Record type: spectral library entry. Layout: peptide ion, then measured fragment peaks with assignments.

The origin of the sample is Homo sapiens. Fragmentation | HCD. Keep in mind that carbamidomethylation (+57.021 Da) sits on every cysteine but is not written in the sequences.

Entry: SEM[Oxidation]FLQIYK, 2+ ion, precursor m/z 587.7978
110.072 0.073
120.082 0.958 = immonium F
126.056 0.403
129.103 0.801 = y1-H2O
130.087 0.644 = y1-NH3
136.077 0.639 = immonium Y
144.066 0.071
147.114 0.816 = y1
154.051 0.515
167.083 0.080
171.078 0.339
171.114 0.119
175.121 0.168
183.150 0.122
187.145 0.094
189.088 1.000 = a2
195.077 0.116
197.129 0.079
199.182 0.435
203.119 0.116
211.145 0.085
213.994 0.107
215.141 0.106
217.083 0.471 = b2
231.115 0.088
233.166 0.088 = FL-CO internal
242.152 0.458 = LQ internal
244.167 0.070
246.088 0.103
249.161 0.075
255.019 0.074
259.076 0.081
261.161 0.127 = FL internal
263.141 0.147
267.118 0.158 = M[Oxidation]F-CO internal
282.109 0.118
292.167 0.134 = y2-H2O
295.113 0.160 = M[Oxidation]F internal
300.120 0.093 = b3-CH4SO
310.179 0.976 = y2
344.200 0.165
355.239 0.142 = LQI internal
364.120 0.333 = b3
389.223 0.517 = FLQ internal
405.218 0.083 = QIY internal
406.145 0.284
408.197 0.372 = M[Oxidation]FL internal
423.264 0.424 = y3
472.260 0.082
493.218 0.281
533.315 0.253 = y4-H2O
534.297 0.489 = y4-NH3
551.322 0.432 = y4
560.277 0.094 = b5-CH4SO
606.292 0.094
649.344 0.086
664.408 0.600 = y5
753.373 0.307
811.480 0.733 = y6
821.454 0.124
894.516 0.372 = y7-CH4SO
951.475 0.164
958.510 0.277 = y7
1073.464 0.103
Estimated confidence: near certain, 99%